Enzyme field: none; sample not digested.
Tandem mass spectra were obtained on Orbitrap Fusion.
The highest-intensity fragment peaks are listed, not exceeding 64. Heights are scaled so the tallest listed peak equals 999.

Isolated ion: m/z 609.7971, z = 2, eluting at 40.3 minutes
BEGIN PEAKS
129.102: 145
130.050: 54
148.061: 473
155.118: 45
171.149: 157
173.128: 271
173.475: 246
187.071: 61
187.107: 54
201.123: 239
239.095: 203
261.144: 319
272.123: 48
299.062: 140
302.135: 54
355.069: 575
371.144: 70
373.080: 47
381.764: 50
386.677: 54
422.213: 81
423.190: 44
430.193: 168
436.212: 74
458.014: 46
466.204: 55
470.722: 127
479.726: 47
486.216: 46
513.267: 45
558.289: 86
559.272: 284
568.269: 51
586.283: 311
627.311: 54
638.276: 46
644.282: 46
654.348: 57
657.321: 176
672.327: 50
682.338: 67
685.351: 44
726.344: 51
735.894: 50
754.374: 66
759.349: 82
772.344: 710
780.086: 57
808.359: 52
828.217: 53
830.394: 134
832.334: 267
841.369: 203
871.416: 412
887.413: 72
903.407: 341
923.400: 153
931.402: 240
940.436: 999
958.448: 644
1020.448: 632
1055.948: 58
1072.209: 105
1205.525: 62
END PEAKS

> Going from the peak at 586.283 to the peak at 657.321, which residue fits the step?
Observed difference: 71.038. Matching residue: alanine (A). Residue mass: 71.037.

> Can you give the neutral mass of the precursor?
That works out to 1217.580 Da: (m/z − 1.00728) × 2.

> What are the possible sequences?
{"ADKDGVADVSIE": 0.99}

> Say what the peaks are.
y1-H2O at 130.050 | y1 at 148.061 | SI-CO internal at 173.128 | b2 at 187.071 | VS internal at 187.107 | SI internal at 201.123 | y2 at 261.144 | DGV internal at 272.123 | DVS internal at 302.135 | b8++ at 386.677 | b4 at 430.193 | b9++ at 436.212 | b10-H2O++ at 470.722 | b10++ at 479.726 | a6 at 558.289 | b6-H2O at 568.269 | b6 at 586.283 | b7 at 657.321 | b8 at 772.344 | b9 at 871.416 | b10-H2O at 940.436 | b10 at 958.448

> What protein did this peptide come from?
Superoxide dismutase [Cu-Zn] (SOD1, P00441), residues 90 to 101.